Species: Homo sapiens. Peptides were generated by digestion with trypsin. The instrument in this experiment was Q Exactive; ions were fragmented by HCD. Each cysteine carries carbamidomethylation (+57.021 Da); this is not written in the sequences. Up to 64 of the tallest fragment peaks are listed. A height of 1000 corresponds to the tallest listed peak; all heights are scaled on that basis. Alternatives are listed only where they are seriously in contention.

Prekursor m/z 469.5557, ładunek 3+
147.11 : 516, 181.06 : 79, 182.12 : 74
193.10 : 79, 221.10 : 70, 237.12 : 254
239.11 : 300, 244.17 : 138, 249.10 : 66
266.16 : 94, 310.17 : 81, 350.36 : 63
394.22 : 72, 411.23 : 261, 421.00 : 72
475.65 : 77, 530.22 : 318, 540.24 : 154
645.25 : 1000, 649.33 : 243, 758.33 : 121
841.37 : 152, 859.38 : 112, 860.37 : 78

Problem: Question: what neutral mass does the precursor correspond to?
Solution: 1405.645 Da. Working: subtract the proton mass 1.00728 from the m/z, then multiply by 3.

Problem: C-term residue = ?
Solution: Lysine, written K.

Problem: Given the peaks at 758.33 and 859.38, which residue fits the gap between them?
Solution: Gap: 101.05 | Match: threonine (T) | Residue mass: 101.05

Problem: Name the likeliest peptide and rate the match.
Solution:
1. DEREDITHTYK: high, 99%

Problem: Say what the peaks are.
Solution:
| m/z | ion |
|---|---|
| 147.11 | y1+ |
| 221.10 | internal-TH-H2O |
| 239.11 | internal-TH |
| 310.17 | y2+ |
| 411.23 | y3+ |
| 530.22 | b4+ |
| 540.24 | b9-H2O++ |
| 645.25 | b5+ |
| 649.33 | y5+ |
| 758.33 | b6+ |
| 841.37 | b7-H2O+ |
| 859.38 | b7+ |

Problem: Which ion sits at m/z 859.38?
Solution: m/z 859.38 is b7+: the first 7 residues (DEREDIT), charge 1+.

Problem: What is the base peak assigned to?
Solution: m/z 645.25 is b5+: the first 5 residues (DERED), charge 1+.

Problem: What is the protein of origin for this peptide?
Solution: Protein-glutamine gamma-glutamyltransferase 2 (TGM2, P21980), residues 434 to 444.

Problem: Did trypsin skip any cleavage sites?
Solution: 1, after R3.